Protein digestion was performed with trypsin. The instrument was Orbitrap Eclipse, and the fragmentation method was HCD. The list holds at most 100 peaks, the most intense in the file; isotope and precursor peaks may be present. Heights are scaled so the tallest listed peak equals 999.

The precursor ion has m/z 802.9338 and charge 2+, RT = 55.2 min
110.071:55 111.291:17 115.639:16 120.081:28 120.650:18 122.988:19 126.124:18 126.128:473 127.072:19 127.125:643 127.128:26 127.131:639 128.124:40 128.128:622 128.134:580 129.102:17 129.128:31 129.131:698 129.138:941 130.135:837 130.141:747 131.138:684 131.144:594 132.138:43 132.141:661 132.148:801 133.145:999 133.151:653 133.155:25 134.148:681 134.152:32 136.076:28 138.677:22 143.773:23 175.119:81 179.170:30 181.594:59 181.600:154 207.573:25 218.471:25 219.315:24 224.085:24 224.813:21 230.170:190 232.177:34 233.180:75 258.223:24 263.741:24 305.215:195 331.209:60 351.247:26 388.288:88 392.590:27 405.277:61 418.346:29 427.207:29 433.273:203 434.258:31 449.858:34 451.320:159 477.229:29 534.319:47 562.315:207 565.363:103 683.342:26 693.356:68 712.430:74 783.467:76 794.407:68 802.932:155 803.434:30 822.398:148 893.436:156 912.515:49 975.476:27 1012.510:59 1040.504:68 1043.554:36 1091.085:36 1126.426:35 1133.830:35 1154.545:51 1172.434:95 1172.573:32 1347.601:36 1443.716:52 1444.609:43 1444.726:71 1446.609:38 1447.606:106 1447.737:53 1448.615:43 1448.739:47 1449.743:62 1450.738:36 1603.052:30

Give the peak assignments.
451.32 → y1
565.36 → y2
712.43 → y3
783.47 → y4
912.52 → y5
1043.55 → y6
433.27 → b1
562.32 → b2
693.36 → b3
822.40 → b4
893.44 → b5
1040.50 → b6
1154.55 → b7
405.28 → a1
534.32 → a2
794.41 → a4
1012.51 → a6
802.93 → prec^2
120.08 → imm(F)
305.22 → intact tag
126.12 → reporter ion
126.13 → reporter ion
127.13 → reporter ion
127.13 → reporter ion
127.13 → reporter ion
128.12 → reporter ion
128.13 → reporter ion
128.13 → reporter ion
129.13 → reporter ion
129.13 → reporter ion
129.14 → reporter ion
130.14 → reporter ion
130.14 → reporter ion
131.14 → reporter ion
131.14 → reporter ion
132.14 → reporter ion
132.14 → reporter ion
132.15 → reporter ion
133.15 → reporter ion
133.15 → reporter ion
133.16 → reporter ion
134.15 → reporter ion
134.15 → reporter ion
803.43 → prec^2+i

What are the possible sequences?
[TMTpro]-QEMEAFNK[TMTpro] - very strong, 99%